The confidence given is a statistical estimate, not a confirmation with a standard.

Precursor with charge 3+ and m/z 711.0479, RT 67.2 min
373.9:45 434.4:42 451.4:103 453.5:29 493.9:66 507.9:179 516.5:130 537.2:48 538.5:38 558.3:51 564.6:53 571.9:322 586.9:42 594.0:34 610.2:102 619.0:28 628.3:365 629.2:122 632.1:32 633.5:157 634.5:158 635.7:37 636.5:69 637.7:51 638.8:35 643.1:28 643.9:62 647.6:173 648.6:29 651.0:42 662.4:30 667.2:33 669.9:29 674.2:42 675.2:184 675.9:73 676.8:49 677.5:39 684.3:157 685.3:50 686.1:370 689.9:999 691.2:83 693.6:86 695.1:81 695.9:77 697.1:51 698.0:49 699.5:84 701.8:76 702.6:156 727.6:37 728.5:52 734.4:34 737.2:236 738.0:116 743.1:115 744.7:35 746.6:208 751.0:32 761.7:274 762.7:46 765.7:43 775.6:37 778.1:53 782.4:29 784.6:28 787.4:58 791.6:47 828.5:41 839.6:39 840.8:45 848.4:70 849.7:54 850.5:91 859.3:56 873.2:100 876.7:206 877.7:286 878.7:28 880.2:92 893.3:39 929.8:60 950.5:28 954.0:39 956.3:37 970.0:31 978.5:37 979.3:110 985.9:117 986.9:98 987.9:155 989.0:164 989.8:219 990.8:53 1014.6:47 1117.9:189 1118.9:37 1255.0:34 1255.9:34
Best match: (tmtpro)-EAQIMHQLDNPYIVR [confident, 99%]
Modifications: a TMTpro tag on the N-terminus
Explained intensity: 37%
Bond coverage: 12 of 14
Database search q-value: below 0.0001
Organism: Homo sapiens
Observed mass: 2130.122 Da
Residues whose order the peaks leave open: A2-Q3, I13-V14
Peak assignments: 434.4 is b1; 571.9 is b7++; 628.3 is y10++; 633.5 is b3; 647.6 is y5; 648.6 is y5 isotope; 686.1 is b9++; 693.6 is y11++; 743.1 is b10++; 746.6 is b4; 761.7 is y6; 762.7 is y6 isotope; 791.6 is b11++; 873.2 is b12++; 876.7 is y7; 877.7 is b5; 878.7 is b5 isotope; 979.3 is b14++; 989.8 is y8; 990.8 is y8 isotope; 1014.6 is b6; 1117.9 is y9; 1118.9 is y9 isotope

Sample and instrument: Taxon: Homo sapiens. The study maps protein targets of stereochemically defined, alkyne-tagged tryptoline acrylamide electrophiles (stereoprobes) in human cancer cells. It combines protein-directed and cysteine-directed activity-based protein profiling of compound-treated cells. Each run appears to combine several compound treatments in one multiplexed sample. Recorded for this sample: strain: Ramos; material: cells. Protease: trypsin. Fragmentation technique: CID. The fragment scans are low resolution (about ±0.5 m/z).